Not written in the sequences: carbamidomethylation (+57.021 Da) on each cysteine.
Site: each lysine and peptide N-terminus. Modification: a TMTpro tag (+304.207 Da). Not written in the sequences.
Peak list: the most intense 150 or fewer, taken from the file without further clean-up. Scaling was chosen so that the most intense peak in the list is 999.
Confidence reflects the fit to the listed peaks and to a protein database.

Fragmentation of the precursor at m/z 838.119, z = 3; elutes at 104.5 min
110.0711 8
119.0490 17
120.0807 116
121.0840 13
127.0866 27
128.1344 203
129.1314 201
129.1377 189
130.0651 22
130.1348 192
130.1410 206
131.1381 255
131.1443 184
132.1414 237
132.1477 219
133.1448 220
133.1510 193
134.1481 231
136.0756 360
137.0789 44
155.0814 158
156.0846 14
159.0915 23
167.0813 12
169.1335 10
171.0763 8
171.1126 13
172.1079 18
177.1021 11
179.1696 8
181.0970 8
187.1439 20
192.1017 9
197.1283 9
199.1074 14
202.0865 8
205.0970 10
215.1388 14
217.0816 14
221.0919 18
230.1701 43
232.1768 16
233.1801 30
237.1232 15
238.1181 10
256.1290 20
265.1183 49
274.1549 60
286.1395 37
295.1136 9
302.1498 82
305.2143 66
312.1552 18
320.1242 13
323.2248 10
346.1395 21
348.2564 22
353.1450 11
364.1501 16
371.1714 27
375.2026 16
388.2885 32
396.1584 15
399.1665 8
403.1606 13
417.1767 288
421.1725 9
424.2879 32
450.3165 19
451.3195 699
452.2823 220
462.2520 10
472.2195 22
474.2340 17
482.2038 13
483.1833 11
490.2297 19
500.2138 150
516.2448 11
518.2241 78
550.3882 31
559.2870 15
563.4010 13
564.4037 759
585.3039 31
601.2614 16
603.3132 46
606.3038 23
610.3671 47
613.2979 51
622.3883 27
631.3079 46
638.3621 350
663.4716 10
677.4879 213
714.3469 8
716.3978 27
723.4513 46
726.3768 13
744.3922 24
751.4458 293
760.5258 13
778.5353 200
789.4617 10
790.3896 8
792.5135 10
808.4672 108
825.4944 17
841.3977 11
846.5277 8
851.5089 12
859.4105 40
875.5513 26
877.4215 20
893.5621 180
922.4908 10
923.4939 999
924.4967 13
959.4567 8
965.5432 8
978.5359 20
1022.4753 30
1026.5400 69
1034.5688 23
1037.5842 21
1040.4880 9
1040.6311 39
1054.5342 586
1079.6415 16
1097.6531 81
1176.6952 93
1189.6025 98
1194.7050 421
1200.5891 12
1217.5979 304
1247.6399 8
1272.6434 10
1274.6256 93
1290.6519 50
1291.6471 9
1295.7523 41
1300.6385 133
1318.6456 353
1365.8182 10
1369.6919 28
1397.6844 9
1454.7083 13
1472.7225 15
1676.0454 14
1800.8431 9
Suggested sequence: FWLGDMYTPGFDTLLK
Match confidence: 99%
Modified residues: only the fixed ones
Elemental formula: C108[13C]14H180N20[15N]4O30S
Monoisotopic mass: 2511.3369 Da
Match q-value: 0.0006
Species: Rattus norvegicus
Order not shown by the fragments: none
Peaks accounted for: 451.3195 (y(1)+), 564.4037 (y(2)+), 677.4879 (y(3)+), 778.5353 (y(4)+), 893.5621 (y(5)+), 1040.6311 (y(6)+), 1097.6531 (y(7)+), 1194.7050 (y(8)+), 1295.7523 (y(9)+), 452.2823 (b(1)+), 638.3621 (b(2)+), 751.4458 (b(3)+), 808.4672 (b(4)+), 923.4939 (b(5)+), 1054.5342 (b(6)+), 1217.5979 (b(7)+), 1318.6456 (b(8)+), 1472.7225 (b(10)+), 760.5258 (y(4)-H2O+), 875.5513 (y(5)-H2O+), 1079.6415 (y(7)-H2O+), 1176.6952 (y(8)-H2O+), 1300.6385 (b(8)-H2O+), 1397.6844 (b(9)-H2O+), 1454.7083 (b(10)-H2O+), 424.2879 (a(1)+), 610.3671 (a(2)+), 723.4513 (a(3)+), 1026.5400 (a(6)+), 1189.6025 (a(7)+), 1290.6519 (a(8)+), 127.0866 (internal PG-CO), 155.0814 (internal PG), 171.1126 (internal LG), 177.1021 (internal GF-CO), 181.0970 (internal TP-H2O), 187.1439 (internal TL-CO), 197.1283 (internal TL-H2O), 199.1074 (internal TP), 205.0970 (internal GF), 215.1388 (internal TL), 217.0816 (internal DT), 237.1232 (internal YT-CO), 238.1181 (internal TPG-H2O), 256.1290 (internal TPG), 265.1183 (internal YT), 286.1395 (internal LGD), 295.1136 (internal MY), 302.1498 (internal PGF), 320.1242 (internal GFD), 346.1395 (internal FDT-H2O), 364.1501 (internal FDT), 396.1584 (internal MYT), 417.1767 (internal LGDM), 421.1725 (internal GFDT), 472.2195 (internal WLGD), 518.2241 (internal PGFDT), 631.3079 (internal PGFDTL), 120.0807 (immonium F), 136.0756 (immonium Y), 159.0915 (immonium W), 305.2143 (tag ion), 128.1344 (reporter ion), 129.1314 (reporter ion), 129.1377 (reporter ion), 130.1348 (reporter ion), 130.1410 (reporter ion), 131.1381 (reporter ion), 131.1443 (reporter ion), 132.1414 (reporter ion), 132.1477 (reporter ion), 133.1448 (reporter ion), 133.1510 (reporter ion), 134.1481 (reporter ion), 121.0840 (immonium F isotope), 137.0789 (immonium Y isotope), 156.0846 (internal PG isotope), 924.4967 (b(5)+ isotope), 1291.6471 (a(8)+ isotope)

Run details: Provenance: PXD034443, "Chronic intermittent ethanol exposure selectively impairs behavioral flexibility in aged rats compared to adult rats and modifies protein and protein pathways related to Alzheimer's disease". The sample was taken from Rattus norvegicus. Sample details: material: hippocampus; time: aged (70 weeks old at start); tmt mix: ethanol gavage and water gavage rats; fraction: 19. Enzymatic digestion was performed using trypsin. Measurements were performed with Q Exactive HF as the instrument.